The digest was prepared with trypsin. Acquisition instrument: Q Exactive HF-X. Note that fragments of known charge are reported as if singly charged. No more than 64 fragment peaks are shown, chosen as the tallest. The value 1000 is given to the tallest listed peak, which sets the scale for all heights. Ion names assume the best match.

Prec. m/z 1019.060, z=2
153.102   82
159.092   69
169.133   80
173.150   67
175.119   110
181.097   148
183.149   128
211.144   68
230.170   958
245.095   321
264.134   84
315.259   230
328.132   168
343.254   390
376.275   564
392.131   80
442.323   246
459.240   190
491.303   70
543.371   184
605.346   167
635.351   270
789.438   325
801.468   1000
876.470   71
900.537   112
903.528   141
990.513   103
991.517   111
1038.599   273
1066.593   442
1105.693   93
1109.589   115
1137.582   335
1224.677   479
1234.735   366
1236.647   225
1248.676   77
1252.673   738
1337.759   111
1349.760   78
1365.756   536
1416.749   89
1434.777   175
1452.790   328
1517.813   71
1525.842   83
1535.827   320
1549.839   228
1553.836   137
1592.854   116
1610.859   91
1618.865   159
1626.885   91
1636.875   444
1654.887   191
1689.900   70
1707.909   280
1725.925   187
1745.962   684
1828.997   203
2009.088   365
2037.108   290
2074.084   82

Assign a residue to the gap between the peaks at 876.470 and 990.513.
The residue matching the gap of 114.043 is asparagine (N), residue mass 114.043.

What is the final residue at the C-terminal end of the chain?
That is lysine (K).

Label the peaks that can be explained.
y1 +K(+229.16) 376.275
y2 +D 491.303
y3 +N 605.346
y5 +PV 801.468
y6 +V 900.537
y9 +SNF 1248.676
b1 +(+229.16)-I 343.254
b2 +V 442.323
b3 +T 543.371
b5 +MD 789.438
b6 +S 876.470
b7 +N 990.513
b8 +F 1137.582
b9 +V 1236.647
a1 315.259
a8 1109.589
precursor 2037.108
intact tag 230.170
b7 13C 991.517

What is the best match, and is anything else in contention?
(+229.16)-IVTMDSNFVPVNDK(+229.16) (confident)